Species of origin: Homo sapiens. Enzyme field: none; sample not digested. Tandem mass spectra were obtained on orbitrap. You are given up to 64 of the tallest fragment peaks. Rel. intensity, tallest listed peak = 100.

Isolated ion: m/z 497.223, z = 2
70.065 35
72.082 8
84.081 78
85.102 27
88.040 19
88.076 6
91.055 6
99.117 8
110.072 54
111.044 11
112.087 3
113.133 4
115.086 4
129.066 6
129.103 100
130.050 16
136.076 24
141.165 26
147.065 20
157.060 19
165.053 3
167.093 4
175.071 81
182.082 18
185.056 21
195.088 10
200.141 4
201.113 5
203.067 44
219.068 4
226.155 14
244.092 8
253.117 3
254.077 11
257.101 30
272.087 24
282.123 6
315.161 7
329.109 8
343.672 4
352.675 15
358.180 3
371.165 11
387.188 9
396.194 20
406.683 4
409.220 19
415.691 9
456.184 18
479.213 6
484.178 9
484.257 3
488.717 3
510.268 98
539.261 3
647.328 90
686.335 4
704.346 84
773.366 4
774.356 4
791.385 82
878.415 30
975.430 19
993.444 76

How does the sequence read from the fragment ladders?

Precursor neutral mass is 992.431 Da (m/z 497.223, charge state 2+).

y series | from C-terminus | start H2O + H+ (19.018):
y1 182.082: +163.064 = Y
y2 253.117: +71.035 = A
y3 409.220: +156.103 = R
y4 510.268: +101.048 = T
y5 647.328: +137.060 = H
y6 704.346: +57.018 = G
y7 791.385: +87.039 = S
y8 878.415: +87.030 = S
Beyond the last y ion, up to the whole peptide (MH+): 115.02 = D

b-ion ladder, read starting at the N-terminus, from a single proton (1.007):
b2 203.067: +202.060 = a gap consistent with A + M, or C + V, or D + S
b(n) 484.178: +281.111 = residues not identified by this step

With a calculated mass of 992.431 Da, DSSGHTRAY is the matched peptide.

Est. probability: 0.99
Fragment ions: 88.040 [a1]; 110.072 [imm. H]; 112.087 [imm. R-NH3]; 136.076 [imm. Y]; 167.093 [int GH-CO]; 175.071 [a2]; 182.082 [y1]; 185.056 [b2-H2O]; 195.088 [int GH]; 203.067 [b2]; 253.117 [y2]; 272.087 [b3-H2O]; 282.123 [int SGH]; 315.161 [y5-H2O^2]; 329.109 [b4-H2O]; 343.672 [y6-H2O^2]; 352.675 [y6^2]; 371.165 [b7^2]; 387.188 [y7-H2O^2]; 396.194 [y7^2]; 406.683 [b8^2]; 409.220 [y3]; 456.184 [a5]; 484.178 [b5]; 488.717 [parent-NH3^2]; 510.268 [y4]; 647.328 [y5]; 686.335 [y6-H2O]; 704.346 [y6]; 773.366 [y7-H2O]; 774.356 [y7-NH3]; 791.385 [y7]; 878.415 [y8]; 993.444 [parent]